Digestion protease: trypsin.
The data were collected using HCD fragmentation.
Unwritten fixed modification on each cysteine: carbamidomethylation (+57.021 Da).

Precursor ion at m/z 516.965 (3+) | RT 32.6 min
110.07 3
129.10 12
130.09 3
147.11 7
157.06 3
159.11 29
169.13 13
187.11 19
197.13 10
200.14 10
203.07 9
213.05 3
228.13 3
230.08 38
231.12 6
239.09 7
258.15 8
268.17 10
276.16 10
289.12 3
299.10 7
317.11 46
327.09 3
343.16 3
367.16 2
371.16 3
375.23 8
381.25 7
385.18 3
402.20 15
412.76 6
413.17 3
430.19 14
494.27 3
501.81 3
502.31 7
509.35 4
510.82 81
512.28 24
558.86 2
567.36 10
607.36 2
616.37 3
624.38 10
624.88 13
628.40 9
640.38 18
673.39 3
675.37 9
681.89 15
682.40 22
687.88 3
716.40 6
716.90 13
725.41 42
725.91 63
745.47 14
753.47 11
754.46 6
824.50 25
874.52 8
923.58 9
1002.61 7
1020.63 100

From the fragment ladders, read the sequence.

The precursor sits at m/z 516.965 with charge 3+, so the neutral mass is 1547.873 Da.

From a start of water plus a proton (19.018), the y ions read from the C-terminal end:
y1 147.11: +128.09 = K
y2 276.16: +129.05 = E
y3 375.23: +99.07 = V
y4 512.28: +137.05 = H
y5 640.38: +128.10 = K
y6 753.47: +113.09 = L/I
y7 824.50: +71.03 = A
y8 923.58: +99.08 = V
y9 1020.63: +97.05 = P
MH+ exceeds the last y ion by 528.25, corresponding to a gap, not read here

That gives [gap 528.25]PVALKHVEK; these steps do not settle the rest. Leu and Ile weigh the same, so both are written L.

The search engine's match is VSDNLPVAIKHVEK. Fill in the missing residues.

- VSDNL: calculated 528.254, observed 528.25
The whole peptide comes to 1547.867 Da, against 1547.873 measured.

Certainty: 99%
Fragment assignments:
m/z 147.11: y1 +K
m/z 276.16: y2 +E
m/z 375.23: y3 +V
m/z 512.28: y4 +H
m/z 640.38: y5 +K
m/z 753.47: y6 +I
m/z 824.50: y7 +A
m/z 412.76: y7++
m/z 923.58: y8 +V
m/z 1020.63: y9 +P
m/z 510.82: y9++
m/z 567.36: y10++ +L
m/z 624.38: y11++ +N
m/z 681.89: y12++ +D
m/z 725.41: y13++ +S
m/z 187.11: b2 +VS
m/z 129.10: y1-H2O
m/z 130.09: y1-NH3
m/z 258.15: y2-H2O
m/z 494.27: y4-H2O
m/z 1002.61: y9-H2O
m/z 501.81: y9-H2O++
m/z 673.39: y12-NH3++
m/z 716.40: y13-H2O++
m/z 716.90: y13-NH3++
m/z 159.11: a2
m/z 169.13: internal PV-CO
m/z 197.13: internal PV
m/z 200.14: internal NL-CO
m/z 203.07: internal SD
m/z 228.13: internal NL
m/z 230.08: internal DN
m/z 268.17: internal PVA
m/z 299.10: internal SDN-H2O
m/z 317.11: internal SDN
m/z 343.16: internal DNL
m/z 381.25: internal LPVA
m/z 430.19: internal SDNL
m/z 509.35: internal PVAIK
m/z 110.07: imm H
m/z 624.88: y11++ 13C
m/z 682.40: y12++ 13C
m/z 725.91: y13++ 13C